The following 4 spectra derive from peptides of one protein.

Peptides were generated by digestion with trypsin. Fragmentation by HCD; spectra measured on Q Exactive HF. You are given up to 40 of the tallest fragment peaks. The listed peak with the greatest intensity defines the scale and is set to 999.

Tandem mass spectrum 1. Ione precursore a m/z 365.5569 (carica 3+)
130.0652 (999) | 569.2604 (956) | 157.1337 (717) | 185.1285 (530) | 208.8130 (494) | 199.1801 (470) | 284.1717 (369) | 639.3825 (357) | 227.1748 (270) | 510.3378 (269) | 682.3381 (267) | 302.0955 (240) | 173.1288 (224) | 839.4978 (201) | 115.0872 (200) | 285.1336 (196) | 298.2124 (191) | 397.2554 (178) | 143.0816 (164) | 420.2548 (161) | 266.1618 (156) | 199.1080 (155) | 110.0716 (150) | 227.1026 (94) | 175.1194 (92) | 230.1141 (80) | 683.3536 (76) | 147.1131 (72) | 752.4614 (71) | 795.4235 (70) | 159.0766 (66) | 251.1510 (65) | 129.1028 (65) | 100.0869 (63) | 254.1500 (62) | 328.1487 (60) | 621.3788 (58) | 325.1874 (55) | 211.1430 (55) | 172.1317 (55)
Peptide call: IAASLEILHK
Probability correct: 0.99
Assignments: y1 147.1131 | y2 284.1717 | y3 397.2554 | y4 510.3378 | y5 639.3825 | y6 752.4614 | y7 839.4978 | y7++ 420.2548 | b2 185.1285 | y1-H2O 129.1028 | y2-H2O 266.1618 | b4-H2O 325.1874 | a2 157.1337 | internal-AAS 230.1141 | imm(H) 110.0716

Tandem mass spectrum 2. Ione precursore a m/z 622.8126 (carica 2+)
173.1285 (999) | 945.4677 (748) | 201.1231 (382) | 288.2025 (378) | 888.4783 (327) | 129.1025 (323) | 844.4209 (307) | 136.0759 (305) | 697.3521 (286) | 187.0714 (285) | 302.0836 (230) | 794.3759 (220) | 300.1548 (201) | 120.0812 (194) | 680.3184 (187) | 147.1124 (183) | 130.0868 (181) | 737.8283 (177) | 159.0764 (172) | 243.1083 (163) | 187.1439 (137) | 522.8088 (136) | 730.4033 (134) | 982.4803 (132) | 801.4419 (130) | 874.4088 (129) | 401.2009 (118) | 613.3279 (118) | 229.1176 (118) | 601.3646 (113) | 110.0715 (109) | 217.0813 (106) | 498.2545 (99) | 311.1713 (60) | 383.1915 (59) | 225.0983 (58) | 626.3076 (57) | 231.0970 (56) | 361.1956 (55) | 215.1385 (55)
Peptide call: DAITFAQSYTK
Probability correct: 0.99
Assignments: y1 147.1124 | y4 498.2545 | y5 626.3076 | y6 697.3521 | y7 844.4209 | y8 945.4677 | b2 187.0714 | b3 300.1548 | b4 401.2009 | y1-H2O 129.1025 | y1-NH3 130.0868 | y6-NH3 680.3184 | b4-H2O 383.1915 | a2 159.0764 | internal-IT-CO 187.1439 | internal-IT 215.1385 | imm(F) 120.0812 | imm(Y) 136.0759

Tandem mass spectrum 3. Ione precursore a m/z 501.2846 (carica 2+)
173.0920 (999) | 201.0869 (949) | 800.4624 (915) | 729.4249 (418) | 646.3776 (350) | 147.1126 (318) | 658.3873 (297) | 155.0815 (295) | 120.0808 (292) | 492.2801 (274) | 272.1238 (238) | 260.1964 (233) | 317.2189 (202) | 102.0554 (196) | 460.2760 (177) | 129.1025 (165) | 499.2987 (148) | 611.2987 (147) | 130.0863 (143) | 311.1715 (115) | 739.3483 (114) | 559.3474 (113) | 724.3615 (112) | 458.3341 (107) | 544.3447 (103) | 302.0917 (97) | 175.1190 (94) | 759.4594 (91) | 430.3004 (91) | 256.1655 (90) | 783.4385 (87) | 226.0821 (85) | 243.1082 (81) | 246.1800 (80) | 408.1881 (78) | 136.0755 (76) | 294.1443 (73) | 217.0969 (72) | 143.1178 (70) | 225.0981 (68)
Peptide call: QNISVAEIK
Probability correct: 0.99
Assignments: y1 147.1126 | y2 260.1964 | y4 460.2760 | y5 559.3474 | y6 646.3776 | y7 759.4594 | b2 243.1082 | y1-H2O 129.1025 | y1-NH3 130.0863 | b2-H2O 225.0981 | b2-NH3 226.0821 | b7-H2O 724.3615 | p-H2O++ 492.2801 | imm(E) 102.0554

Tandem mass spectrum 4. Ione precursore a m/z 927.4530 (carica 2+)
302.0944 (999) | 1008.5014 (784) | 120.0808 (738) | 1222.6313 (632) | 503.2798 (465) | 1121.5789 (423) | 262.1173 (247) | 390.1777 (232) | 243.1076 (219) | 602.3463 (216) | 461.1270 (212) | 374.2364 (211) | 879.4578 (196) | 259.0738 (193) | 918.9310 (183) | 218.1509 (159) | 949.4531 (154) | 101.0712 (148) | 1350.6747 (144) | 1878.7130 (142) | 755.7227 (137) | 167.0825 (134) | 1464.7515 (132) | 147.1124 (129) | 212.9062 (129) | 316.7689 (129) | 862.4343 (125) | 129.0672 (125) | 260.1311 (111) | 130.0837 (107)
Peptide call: FNQNQTIENYVENIK
Probability correct: 0.99
Assignments: y1 147.1124 | y3 374.2364 | y4 503.2798 | y5 602.3463 | y7 879.4578 | y8 1008.5014 | y9 1121.5789 | y10 1222.6313 | y11 1350.6747 | y12 1464.7515 | b2 262.1173 | b3 390.1777 | y1-NH3 130.0837 | y7-NH3 862.4343 | p-NH3++ 918.9310 | internal-NQ 243.1076 | imm(Q) 101.0712 | imm(F) 120.0808

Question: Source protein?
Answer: Farnesyl pyrophosphate synthetase (BSQ49_11255, A0A3Q8CTL9, Liquorilactobacillus hordei).

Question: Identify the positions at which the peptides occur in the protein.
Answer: IAASLEILHK (73-82), FNQNQTIENYVENIK (159-173), QNISVAEIK (264-272), DAITFAQSYTK (286-296).

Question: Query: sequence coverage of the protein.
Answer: 14% (45 of 326 residues).